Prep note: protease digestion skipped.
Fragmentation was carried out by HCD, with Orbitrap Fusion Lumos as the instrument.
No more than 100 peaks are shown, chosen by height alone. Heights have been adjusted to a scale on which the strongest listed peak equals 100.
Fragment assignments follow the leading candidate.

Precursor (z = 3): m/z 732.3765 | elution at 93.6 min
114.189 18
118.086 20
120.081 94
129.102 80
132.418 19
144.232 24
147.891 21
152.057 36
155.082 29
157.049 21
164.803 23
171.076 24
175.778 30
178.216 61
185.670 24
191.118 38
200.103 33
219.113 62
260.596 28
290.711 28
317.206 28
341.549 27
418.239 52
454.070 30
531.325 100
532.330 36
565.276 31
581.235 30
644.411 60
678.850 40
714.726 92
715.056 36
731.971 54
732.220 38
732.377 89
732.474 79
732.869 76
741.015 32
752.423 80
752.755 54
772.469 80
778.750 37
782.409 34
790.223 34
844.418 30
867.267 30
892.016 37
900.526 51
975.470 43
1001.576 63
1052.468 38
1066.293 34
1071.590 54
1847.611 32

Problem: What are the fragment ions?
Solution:
y1: 118.09
y4: 418.24
y5: 531.33
y6: 644.41
y7: 772.47
y8: 900.53
y9: 1001.58
b2: 219.11
b5: 565.28
b10: 1052.47
a2: 191.12
prec+++: 732.38
Imm-F: 120.08
y5 isotope: 532.33

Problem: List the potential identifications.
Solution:
1. AFAQFGSDLDAATQQLLSRGV	99%

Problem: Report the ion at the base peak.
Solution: m/z 531.325 is assigned as y5, that is, the last 5 residues (LSRGV), charge 1+.

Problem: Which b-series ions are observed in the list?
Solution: b2, b5 and b10.